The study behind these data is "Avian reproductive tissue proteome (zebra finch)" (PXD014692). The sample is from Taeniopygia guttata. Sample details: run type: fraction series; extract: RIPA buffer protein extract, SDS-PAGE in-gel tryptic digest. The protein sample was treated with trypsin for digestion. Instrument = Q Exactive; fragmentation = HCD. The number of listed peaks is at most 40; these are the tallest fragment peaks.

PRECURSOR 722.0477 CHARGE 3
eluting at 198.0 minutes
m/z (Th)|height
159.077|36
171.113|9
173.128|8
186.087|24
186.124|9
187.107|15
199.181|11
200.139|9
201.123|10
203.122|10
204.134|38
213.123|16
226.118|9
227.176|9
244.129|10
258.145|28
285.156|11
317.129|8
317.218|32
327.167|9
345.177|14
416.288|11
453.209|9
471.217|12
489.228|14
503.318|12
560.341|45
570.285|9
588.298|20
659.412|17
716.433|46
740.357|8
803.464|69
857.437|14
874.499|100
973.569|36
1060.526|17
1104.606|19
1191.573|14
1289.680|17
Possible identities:
1) SAVSSGVSTVGQMVASGVGSVLGK, probability 99%
Modifications: none
Molecular formula: C90H158N26O33S
Theoretical neutral mass: 2163.1205 Da
Error: +0.3 ppm
Intensity explained: 91%
Cleavages seen: 17 of 23
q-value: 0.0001
Protein's organism: Taeniopygia guttata
Measured neutral mass: 2163.121 Da
Residues the ladder does not order: S1-A2, S5-G6, S8-V10, G11-Q12, G23-K24
Labelled peaks: 874.50 y10 | 803.46 y9 | 716.43 y8 | 560.34 y6 | 204.13 y2 | 973.57 y11 | 159.08 b2 | 317.22 y3 | 258.15 b3 | 186.09 int GQ | 588.30 b7 | 1104.61 y12 | 1060.53 b12 | 1289.68 y14 | 659.41 y7 | 187.11 y2-NH3 | 345.18 b4 | 489.23 b6 | 857.44 b10-H2O | 1191.57 b13 | 471.22 b6-H2O | 503.32 y5 | 285.16 int VGQ | 416.29 y4 | 201.12 int TV | 244.13 int SGV | 226.12 int SGV-H2O | 570.29 b7-H2O | 186.12 y2-H2O | 327.17 b4-H2O | 171.11 int AV | 173.13 int TV-CO | 317.13 int GQM